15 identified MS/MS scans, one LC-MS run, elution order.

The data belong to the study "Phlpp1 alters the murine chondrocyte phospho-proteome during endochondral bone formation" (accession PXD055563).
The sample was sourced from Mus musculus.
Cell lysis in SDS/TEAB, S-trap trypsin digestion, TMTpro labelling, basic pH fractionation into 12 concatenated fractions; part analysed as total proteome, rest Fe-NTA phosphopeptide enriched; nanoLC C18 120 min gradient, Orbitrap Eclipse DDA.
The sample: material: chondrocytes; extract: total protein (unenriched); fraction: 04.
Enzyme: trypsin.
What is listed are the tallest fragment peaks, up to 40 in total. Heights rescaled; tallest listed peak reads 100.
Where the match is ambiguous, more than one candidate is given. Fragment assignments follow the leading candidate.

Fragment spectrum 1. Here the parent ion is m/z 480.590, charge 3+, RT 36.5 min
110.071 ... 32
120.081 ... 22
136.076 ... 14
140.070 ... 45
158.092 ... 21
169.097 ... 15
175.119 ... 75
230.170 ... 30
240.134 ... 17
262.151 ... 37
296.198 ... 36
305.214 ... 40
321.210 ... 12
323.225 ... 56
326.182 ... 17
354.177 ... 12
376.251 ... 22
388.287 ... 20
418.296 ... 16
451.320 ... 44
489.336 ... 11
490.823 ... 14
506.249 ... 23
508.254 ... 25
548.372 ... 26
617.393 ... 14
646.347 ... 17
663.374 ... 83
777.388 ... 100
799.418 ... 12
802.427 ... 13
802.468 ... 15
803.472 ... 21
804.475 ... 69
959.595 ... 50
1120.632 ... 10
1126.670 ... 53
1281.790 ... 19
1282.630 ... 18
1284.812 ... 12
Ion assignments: 175.119 y1 +R, 262.151 y2 +S, 777.388 y7, 663.374 b3 +(+304.21)-RSD, 158.092 y1-NH3, 646.347 b3-NH3, 240.134 internal-PAA, 120.081 immonium F, 305.214 tag ion
Putative peptide: (+304.21)-RSDPAAFESR 0.90
Mods: a TMTpro tag on the N-terminus
Theoretical neutral mass: 1438.7489 Da
Matched intensity: 35%

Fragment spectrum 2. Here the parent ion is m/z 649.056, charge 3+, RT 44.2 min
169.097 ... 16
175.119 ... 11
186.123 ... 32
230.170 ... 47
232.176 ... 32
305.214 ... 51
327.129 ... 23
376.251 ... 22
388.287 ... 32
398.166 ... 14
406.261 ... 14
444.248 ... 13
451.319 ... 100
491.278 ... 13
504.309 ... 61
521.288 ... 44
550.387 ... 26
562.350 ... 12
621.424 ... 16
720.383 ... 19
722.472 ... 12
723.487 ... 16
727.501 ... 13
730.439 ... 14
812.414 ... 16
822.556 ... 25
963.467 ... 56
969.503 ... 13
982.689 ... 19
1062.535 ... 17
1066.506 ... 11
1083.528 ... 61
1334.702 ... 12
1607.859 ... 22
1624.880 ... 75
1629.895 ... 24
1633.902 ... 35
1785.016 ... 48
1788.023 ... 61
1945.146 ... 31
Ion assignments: 451.319 y1 +K(+304.21), 982.689 y3 +VK(+304.21), 406.261 b1 +(+304.21)-T, 521.288 b2 +D, 720.383 b4 +QA, 963.467 b6 +QD, 1062.535 b7 +V, 1945.146 precursor, 305.214 tag ion
Putative peptide: (+304.21)-TDQAQDVK(+304.21)K(+304.21) 0.99
Mods: a TMTpro tag on the N-terminus, a TMTpro tag on K8 and a TMTpro tag on K9
Theoretical neutral mass: 1944.1462 Da
Matched intensity: 30%

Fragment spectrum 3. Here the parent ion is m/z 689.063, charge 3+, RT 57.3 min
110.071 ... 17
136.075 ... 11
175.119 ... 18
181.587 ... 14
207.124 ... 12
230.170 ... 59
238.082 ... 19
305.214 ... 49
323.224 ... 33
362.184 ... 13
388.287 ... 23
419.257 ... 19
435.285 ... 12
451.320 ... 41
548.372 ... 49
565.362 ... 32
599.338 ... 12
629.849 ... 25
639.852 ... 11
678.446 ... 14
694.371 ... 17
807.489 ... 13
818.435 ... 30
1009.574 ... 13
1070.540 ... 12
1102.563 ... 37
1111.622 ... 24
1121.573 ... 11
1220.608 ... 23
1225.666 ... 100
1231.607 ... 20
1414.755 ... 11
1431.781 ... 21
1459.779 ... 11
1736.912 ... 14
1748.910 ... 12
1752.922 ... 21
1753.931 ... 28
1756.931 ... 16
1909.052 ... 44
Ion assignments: 451.320 y1 +K(+304.21), 565.362 y2 +N, 678.446 y3 +I, 807.489 y4 +E, 419.257 b1 +(+304.21)-N, 629.849 b5++, 694.371 b6++ +E, 136.075 immonium Y, 305.214 tag ion
Putative peptide: (+304.21)-NK(+304.21)YEDEINK(+304.21) 0.99
Mods: a TMTpro tag on the N-terminus, a TMTpro tag on K2 and a TMTpro tag on K9
Theoretical neutral mass: 2064.1673 Da
Matched intensity: 23%

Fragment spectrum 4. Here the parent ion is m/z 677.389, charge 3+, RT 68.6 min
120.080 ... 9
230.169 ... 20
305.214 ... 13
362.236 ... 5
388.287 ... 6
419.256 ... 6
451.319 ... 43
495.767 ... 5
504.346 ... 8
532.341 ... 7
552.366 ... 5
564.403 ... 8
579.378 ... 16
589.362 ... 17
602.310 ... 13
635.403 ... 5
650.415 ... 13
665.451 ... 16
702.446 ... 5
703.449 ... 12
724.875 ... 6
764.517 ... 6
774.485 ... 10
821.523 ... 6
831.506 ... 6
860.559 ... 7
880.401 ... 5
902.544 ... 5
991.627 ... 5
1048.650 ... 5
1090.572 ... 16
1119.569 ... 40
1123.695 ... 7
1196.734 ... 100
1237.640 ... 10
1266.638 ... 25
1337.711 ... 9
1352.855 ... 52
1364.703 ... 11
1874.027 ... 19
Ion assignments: 451.319 y1 +K(+304.21), 564.403 y2 +I, 665.451 y3 +T, 764.517 y4 +V, 495.767 b6++, 1119.569 b7 +E, 1266.638 b8 +F, 724.875 b10-H2O++, 120.080 immonium F, 305.214 tag ion
Putative peptide: (+304.21)-RTNAENEFVTIK(+304.21) 0.99
Mods: a TMTpro tag on the N-terminus and a TMTpro tag on K12
Theoretical neutral mass: 2029.1453 Da
Matched intensity: 29%
Another precursor seems to contribute: (+304.21)-GGLGLAGAK(+304.21)/2 at m/z 676.43, with 419.256 b2, 532.341 b3, 579.378 y3, 589.362 b4, 650.415 y4, 702.446 b5

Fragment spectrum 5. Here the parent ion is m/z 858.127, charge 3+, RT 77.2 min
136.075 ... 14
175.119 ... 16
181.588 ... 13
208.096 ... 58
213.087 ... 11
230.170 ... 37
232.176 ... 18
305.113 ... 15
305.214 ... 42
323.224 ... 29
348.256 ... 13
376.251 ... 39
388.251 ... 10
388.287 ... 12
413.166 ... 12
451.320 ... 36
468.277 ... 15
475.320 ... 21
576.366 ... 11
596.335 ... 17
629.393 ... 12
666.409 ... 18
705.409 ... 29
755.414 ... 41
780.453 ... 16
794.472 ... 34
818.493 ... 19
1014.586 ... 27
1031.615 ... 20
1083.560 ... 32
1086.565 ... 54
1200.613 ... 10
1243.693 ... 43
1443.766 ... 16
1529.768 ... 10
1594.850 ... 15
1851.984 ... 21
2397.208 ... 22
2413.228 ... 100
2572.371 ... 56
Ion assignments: 451.320 y1 +K(+304.21), 666.409 y3 +SQ, 780.453 y4 +N, 376.251 b1 +(+304.21)-A, 475.320 b2 +V, 576.366 b3 +T, 705.409 b4 +E, 818.493 b5 +L, 1031.615 b7 +GR, 1243.693 b9 +PD, 1443.766 b11 +AE, 1014.586 b7-NH3, 348.256 a1, 2572.371 precursor, 413.166 internal-PDAE, 136.075 immonium Y, 305.214 tag ion
Putative peptide: (+304.21)-AVTELGRPDAEYWNSQK(+304.21) 0.99
Mods: a TMTpro tag on the N-terminus and a TMTpro tag on K17
Theoretical neutral mass: 2571.3578 Da
Matched intensity: 42%

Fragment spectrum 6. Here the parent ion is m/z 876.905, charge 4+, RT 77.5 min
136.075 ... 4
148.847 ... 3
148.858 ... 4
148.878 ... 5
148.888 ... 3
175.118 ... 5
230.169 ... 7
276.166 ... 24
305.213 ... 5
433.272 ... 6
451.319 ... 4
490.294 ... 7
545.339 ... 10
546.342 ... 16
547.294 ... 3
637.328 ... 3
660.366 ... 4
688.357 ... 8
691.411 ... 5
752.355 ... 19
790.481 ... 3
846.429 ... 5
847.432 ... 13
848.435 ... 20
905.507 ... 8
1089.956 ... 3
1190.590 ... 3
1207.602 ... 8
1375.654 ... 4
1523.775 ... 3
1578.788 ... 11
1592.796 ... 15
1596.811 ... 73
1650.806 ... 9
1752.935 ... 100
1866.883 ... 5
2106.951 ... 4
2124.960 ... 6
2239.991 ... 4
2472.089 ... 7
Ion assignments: 175.118 y1 +R, 276.166 y2 +T, 547.294 y4 +RD, 1650.806 y13, 1866.883 y15 +TD, 2124.960 y17 +EE, 2239.991 y18 +D, 433.272 b1 +(+304.21)-Q, 490.294 b2 +G, 637.328 b3 +M(+15.99), 752.355 b4 +D, 688.357 y11-H2O++, 2106.951 y17-H2O, 847.432 b5-H2O, 305.213 tag ion
Putative peptide: (+304.21)-QGM(+15.99)DLSANQDEETDQETFQLEIDRDTR 0.90
Mods: a TMTpro tag on the N-terminus and oxidation on M3
Theoretical neutral mass: 3503.5919 Da
Matched intensity: 27%

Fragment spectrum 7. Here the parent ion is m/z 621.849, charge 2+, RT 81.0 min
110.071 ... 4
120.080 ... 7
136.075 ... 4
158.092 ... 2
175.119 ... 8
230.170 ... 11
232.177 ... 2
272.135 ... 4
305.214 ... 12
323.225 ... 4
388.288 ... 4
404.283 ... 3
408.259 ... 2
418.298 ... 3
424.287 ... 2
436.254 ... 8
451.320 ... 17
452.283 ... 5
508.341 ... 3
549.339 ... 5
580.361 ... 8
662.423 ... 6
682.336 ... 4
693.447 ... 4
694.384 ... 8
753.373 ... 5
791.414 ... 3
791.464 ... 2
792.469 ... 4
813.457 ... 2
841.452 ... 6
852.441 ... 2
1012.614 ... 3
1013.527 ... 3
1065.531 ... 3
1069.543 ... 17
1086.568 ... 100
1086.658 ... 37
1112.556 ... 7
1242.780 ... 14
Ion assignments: 175.119 y1 +R, 791.414 y7, 452.283 b1 +(+304.21)-F, 694.384 b4 +GNA, 841.452 b5 +F, 158.092 y1-NH3, 272.135 y2-NH3, 424.287 a1, 813.457 a5, 120.080 immonium F, 305.214 tag ion
Putative peptide: (+304.21)-FGNAFLNR 0.90
Mods: a TMTpro tag on the N-terminus
Theoretical neutral mass: 1241.6841 Da
Matched intensity: 17%

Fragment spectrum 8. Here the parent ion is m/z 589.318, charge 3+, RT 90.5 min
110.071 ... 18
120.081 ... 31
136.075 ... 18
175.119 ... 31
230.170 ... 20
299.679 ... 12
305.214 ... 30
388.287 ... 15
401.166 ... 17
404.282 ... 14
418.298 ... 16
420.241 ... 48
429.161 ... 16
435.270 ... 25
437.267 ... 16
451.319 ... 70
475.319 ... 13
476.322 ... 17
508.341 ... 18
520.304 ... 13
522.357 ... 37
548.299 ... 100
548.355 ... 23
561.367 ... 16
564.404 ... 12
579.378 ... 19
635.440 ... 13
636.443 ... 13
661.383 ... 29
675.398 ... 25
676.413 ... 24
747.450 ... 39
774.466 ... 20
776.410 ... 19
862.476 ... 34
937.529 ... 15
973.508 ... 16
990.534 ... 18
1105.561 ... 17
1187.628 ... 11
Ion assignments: 175.119 y1 +R, 435.270 y3 +FI, 548.355 y4 +I, 676.413 y5 +Q, 747.450 y6 +A, 862.476 y7 +D, 990.534 y8 +Q, 1105.561 y9 +D, 420.241 b1 +(+304.21)-D, 548.299 b2 +Q, 661.383 b3 +I, 776.410 b4 +D, 973.508 y8-NH3, 520.304 a2, 120.081 immonium F, 305.214 tag ion
Putative peptide: (+304.21)-DQIDQDAQIFIR 0.99
Mods: a TMTpro tag on the N-terminus
Theoretical neutral mass: 1764.9331 Da
Matched intensity: 52%

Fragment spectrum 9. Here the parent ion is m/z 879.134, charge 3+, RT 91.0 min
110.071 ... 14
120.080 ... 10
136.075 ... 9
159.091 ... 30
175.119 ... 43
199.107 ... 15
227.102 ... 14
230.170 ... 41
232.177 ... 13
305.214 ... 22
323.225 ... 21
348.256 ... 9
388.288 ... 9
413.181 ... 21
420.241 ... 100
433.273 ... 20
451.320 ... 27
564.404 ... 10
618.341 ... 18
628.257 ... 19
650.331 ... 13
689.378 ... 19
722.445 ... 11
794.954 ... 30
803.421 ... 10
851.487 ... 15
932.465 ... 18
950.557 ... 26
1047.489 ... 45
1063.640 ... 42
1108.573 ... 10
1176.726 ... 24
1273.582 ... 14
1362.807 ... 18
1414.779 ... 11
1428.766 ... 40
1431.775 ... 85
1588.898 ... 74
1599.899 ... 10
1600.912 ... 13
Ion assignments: 175.119 y1 +R, 722.445 y3 +K(+304.21)D, 851.487 y4 +E, 950.557 y5 +V, 1063.640 y6 +L, 1176.726 y7 +I, 1362.807 y8 +W, 1588.898 y10 +PE, 794.954 y10++, 1108.573 y16++, 420.241 b1 +(+304.21)-D, 618.341 b3 +PT, 689.378 b4 +A, 803.421 b5 +N, 932.465 b6 +E, 1047.489 b7 +D, 1273.582 b9 +PE, 199.107 internal-PT, 227.102 internal-PE, 413.181 internal-PEW, 628.257 internal-PTANED, 159.091 immonium W, 305.214 tag ion
Putative peptide: (+304.21)-DPTANEDPEWILVEK(+304.21)DR 0.99
Mods: a TMTpro tag on the N-terminus and a TMTpro tag on K15
Theoretical neutral mass: 2634.3786 Da
Matched intensity: 64%

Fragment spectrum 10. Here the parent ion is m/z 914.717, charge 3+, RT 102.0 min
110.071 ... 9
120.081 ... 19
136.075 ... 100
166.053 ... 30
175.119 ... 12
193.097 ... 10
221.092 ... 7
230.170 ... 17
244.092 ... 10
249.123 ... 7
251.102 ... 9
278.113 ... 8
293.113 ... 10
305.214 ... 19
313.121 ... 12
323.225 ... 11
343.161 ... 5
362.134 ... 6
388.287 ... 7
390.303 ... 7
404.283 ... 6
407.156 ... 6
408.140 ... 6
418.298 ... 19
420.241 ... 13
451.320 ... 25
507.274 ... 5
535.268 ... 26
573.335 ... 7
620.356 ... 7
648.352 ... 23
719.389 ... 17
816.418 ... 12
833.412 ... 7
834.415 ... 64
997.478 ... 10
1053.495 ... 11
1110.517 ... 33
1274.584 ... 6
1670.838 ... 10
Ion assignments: 166.053 y1 +M(+15.99), 313.121 y2 +F, 420.241 b1 +(+304.21)-D, 535.268 b2 +D, 648.352 b3 +L, 719.389 b4 +A, 834.415 b5 +D, 997.478 b6 +Y, 1274.584 b9 +GGY, 249.123 y2-CH4SO, 507.274 a2, 620.356 a3, 193.097 internal-YG-CO, 221.092 internal-YG, 244.092 internal-QD, 278.113 internal-YGG, 293.113 internal-YE, 343.161 internal-VQD, 407.156 internal-QDY, 408.140 internal-DYE, 120.081 immonium F, 136.075 immonium Y, 305.214 tag ion
Putative peptide: (+304.21)-DDLADYGGYEGGYVQDYEDFM(+15.99) 0.90
Mods: a TMTpro tag on the N-terminus and oxidation on M21
Theoretical neutral mass: 2741.1288 Da
Matched intensity: 67%

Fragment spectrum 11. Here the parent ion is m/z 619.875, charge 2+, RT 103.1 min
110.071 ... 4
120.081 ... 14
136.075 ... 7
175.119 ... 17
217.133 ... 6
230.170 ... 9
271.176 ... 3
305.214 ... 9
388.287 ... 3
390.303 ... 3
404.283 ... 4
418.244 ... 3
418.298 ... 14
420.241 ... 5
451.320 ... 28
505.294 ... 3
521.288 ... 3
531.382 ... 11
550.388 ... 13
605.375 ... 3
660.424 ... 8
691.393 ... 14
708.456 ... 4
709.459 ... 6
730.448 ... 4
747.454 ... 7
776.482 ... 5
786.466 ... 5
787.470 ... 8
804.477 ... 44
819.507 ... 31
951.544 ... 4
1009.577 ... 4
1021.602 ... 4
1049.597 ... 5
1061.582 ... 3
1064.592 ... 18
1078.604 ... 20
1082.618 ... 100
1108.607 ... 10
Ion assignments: 175.119 y1 +R, 605.375 y5, 819.507 y7 +TL, 420.241 b1 +(+304.21)-D, 521.288 b2 +T, 691.393 b4 +LG, 804.477 b5 +L, 951.544 b6 +F, 271.176 y2-NH3, 418.244 y3-NH3, 786.466 b5-H2O, 776.482 a5, 120.081 immonium F, 305.214 tag ion
Putative peptide: (+304.21)-DTLGLFLR 0.99
Mods: a TMTpro tag on the N-terminus
Theoretical neutral mass: 1237.7355 Da
Matched intensity: 34%

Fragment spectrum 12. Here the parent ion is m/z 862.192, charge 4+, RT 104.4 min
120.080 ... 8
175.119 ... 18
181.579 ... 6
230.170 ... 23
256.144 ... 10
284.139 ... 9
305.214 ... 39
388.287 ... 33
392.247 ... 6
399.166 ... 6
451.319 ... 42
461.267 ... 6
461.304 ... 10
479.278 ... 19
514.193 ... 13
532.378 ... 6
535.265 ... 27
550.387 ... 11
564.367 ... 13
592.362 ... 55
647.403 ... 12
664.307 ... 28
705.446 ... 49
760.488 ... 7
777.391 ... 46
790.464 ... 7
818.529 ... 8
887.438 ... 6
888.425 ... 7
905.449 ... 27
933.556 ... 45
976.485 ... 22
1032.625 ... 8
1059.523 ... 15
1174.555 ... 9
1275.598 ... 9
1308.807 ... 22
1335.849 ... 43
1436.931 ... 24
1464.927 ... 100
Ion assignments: 175.119 y1 +R, 535.265 y4 +TC(+57.02)V, 664.307 y5 +E, 777.391 y6 +L, 905.449 y7 +Q, 976.485 y8 +A, 392.247 b1 +(+304.21)-S, 479.278 b2 +S, 592.362 b3 +I, 705.446 b4 +L, 818.529 b5 +L, 933.556 b6 +D, 1032.625 b7 +V, 1464.927 b8 +K(+304.21), 887.438 y7-H2O, 888.425 y7-NH3, 1059.523 y9-CH4SO, 1174.555 y10-CH4SO, 1275.598 y11-CH4SO, 461.267 b2-H2O, 564.367 a3, 1436.931 a8, 256.144 internal-PW-CO, 284.139 internal-PW, 399.166 internal-PWD, 514.193 internal-PWDD, 532.378 internal-VK(+304.21), 647.403 internal-DVK(+304.21), 760.488 internal-LDVK(+304.21), 305.214 tag ion
Putative peptide: (+304.21)-SSILLDVK(+304.21)PWDDETDM(+15.99)AQLETC(+57.02)VR 0.98
Mods: a TMTpro tag on the N-terminus, a TMTpro tag on K8, oxidation on M16 and carbamidomethylation on C22
Theoretical neutral mass: 3444.7402 Da
Matched intensity: 76%

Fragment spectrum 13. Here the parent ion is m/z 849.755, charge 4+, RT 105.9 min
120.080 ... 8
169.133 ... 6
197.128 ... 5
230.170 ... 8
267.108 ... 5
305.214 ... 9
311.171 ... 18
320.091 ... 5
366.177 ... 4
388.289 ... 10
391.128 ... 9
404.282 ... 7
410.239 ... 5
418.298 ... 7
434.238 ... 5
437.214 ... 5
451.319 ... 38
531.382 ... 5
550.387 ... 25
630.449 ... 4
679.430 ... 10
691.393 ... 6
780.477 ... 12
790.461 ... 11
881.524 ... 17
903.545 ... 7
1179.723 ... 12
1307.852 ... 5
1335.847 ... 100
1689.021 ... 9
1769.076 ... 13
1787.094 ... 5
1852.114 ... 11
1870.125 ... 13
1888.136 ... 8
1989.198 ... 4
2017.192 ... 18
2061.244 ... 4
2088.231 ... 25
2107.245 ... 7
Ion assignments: 451.319 y1 +K(+304.21), 550.387 y2 +V, 679.430 y3 +E, 780.477 y4 +T, 881.524 y5 +T, 404.282 b1 +(+304.21)-V, 691.393 b4 +ETG, 790.461 b5 +V, 903.545 b6 +L, 1335.847 b7 +K(+304.21), 2017.192 b14-H2O, 2088.231 b15-H2O, 1307.852 a7, 169.133 internal-PV-CO, 197.128 internal-PV, 311.171 internal-PVN, 410.239 internal-PVNV, 305.214 tag ion
Putative peptide: (+304.21)-VETGVLK(+304.21)PGM(+15.99)VVTVAPVNVTTEVK(+304.21) 0.90
Mods: a TMTpro tag on the N-terminus, a TMTpro tag on K7, oxidation on M10 and a TMTpro tag on K24
Theoretical neutral mass: 3394.9931 Da
Matched intensity: 67%

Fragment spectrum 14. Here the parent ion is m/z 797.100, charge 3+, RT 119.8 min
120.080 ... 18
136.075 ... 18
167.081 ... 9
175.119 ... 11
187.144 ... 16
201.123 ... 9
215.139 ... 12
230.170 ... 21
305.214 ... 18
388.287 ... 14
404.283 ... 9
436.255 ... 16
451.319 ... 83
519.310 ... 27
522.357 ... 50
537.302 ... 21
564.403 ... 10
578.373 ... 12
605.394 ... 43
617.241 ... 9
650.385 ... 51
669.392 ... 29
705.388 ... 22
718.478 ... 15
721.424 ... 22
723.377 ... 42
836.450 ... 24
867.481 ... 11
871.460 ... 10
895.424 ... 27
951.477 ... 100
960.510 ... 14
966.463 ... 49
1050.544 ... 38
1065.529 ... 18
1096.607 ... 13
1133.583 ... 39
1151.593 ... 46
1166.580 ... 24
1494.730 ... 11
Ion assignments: 451.319 y1 +K(+304.21), 522.357 y2 +A, 669.392 y3 +M(+15.99), 436.255 b1 +(+304.21)-M, 537.302 b2 +T, 650.385 b3 +L, 721.424 b4 +A, 836.450 b5 +D, 951.477 b6 +D, 1050.544 b7 +V, 1151.593 b8 +T, 1494.730 b11 +LDD, 605.394 y3-CH4SO, 718.478 y4-CH4SO, 1133.583 b8-H2O, 187.144 internal-TL-CO, 201.123 internal-VT, 215.139 internal-TL, 305.214 tag ion
Putative peptide: (+304.21)-MTLADDVTLDDLIM(+15.99)AK(+304.21) 0.99
Mods: a TMTpro tag on the N-terminus, oxidation on M14 and a TMTpro tag on K16
Theoretical neutral mass: 2388.2777 Da
Matched intensity: 62%

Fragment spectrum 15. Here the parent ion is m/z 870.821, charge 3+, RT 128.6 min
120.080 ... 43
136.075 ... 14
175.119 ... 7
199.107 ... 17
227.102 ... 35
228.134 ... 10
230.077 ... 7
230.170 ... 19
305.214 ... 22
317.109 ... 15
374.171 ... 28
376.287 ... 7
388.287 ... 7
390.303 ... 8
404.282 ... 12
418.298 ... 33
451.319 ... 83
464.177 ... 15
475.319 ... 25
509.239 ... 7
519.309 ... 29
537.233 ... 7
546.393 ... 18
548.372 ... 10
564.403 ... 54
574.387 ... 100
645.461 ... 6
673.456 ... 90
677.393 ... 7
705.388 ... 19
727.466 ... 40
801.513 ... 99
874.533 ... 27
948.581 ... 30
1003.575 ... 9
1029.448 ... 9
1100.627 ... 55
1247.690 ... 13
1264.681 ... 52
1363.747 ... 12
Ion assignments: 451.319 y1 +K(+304.21), 564.403 y2 +L, 727.466 y3 +Y, 874.533 y4 +F, 1003.575 y5 +E, 1100.627 y6 +P, 1247.690 y7 +F, 418.298 b1 +(+304.21)-I, 475.319 b2 +G, 574.387 b3 +V, 673.456 b4 +V, 801.513 b5 +Q, 948.581 b6 +F, 1264.681 b9 +SND, 1363.747 b10 +V, 390.303 a1, 546.393 a3, 645.461 a4, 199.107 internal-PE-CO, 227.102 internal-PE, 228.134 internal-VQ, 230.077 internal-ND, 317.109 internal-SND, 374.171 internal-FPE, 464.177 internal-FSND, 537.233 internal-PEFY, 120.080 immonium F, 136.075 immonium Y, 305.214 tag ion
Putative peptide: (+304.21)-IGVVQFSNDVFPEFYLK(+304.21) 0.99
Mods: a TMTpro tag on the N-terminus and a TMTpro tag on K17
Theoretical neutral mass: 2609.4391 Da
Matched intensity: 88%